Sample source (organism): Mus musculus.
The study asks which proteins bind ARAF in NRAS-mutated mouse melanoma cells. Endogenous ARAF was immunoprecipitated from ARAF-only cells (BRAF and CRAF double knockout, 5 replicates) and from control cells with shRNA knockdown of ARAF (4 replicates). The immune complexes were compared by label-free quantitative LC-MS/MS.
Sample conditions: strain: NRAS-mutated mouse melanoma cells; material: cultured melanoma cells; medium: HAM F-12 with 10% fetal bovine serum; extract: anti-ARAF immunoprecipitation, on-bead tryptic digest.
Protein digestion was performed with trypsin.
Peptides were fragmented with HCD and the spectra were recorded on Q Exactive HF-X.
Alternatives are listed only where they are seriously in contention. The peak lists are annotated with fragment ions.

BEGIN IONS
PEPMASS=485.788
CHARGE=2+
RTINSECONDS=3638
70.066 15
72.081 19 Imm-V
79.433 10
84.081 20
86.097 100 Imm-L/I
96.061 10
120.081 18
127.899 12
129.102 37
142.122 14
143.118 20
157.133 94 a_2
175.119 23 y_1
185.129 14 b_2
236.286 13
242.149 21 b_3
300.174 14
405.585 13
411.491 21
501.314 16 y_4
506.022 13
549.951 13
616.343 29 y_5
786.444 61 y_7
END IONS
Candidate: ALGIDNVLR 99%
Elemental formula: C42H75N13O13
Monoisotopic mass: 969.5607 Da
Matched intensity: 61%
Protein: Probable ATP-dependent RNA helicase DHX35 (Dhx35, A2ACQ1)
Species: Mus musculus